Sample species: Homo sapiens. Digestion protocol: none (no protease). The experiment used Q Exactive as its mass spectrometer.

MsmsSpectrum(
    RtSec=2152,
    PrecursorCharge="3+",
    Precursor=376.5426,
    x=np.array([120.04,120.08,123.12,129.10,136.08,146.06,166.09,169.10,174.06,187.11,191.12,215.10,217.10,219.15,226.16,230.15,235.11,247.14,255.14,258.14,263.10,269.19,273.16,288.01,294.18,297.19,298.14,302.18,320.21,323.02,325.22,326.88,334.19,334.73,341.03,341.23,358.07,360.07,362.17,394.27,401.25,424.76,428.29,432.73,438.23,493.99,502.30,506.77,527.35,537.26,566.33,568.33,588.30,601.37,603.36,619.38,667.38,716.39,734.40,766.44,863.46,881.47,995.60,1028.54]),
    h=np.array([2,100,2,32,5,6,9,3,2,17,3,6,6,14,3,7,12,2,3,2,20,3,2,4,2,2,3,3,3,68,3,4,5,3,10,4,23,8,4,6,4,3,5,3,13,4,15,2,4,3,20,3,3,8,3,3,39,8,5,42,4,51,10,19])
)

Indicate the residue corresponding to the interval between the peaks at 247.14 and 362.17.
gap=115.03; residue=aspartate (D); residue mass=115.03

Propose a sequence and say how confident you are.
1. VFDVTKGSKF, probability 99%

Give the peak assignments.
120.08: Imm-F, 166.09: y1, 187.11: int(DV-CO), 215.10: int(DV), 219.15: a2, 230.15: int(TK), 235.11: int(FD-CO), 247.14: b2, 255.14: int(KGS-H2O), 263.10: int(FD), 273.16: int(KGS), 294.18: y2, 334.19: y6++, 362.17: b3, 401.25: int(KGSK), 432.73: y8-NH3++, 438.23: y4, 566.33: y5, 667.38: y6, 766.44: y7, 863.46: y8-H2O, 881.47: y8, 1028.54: y9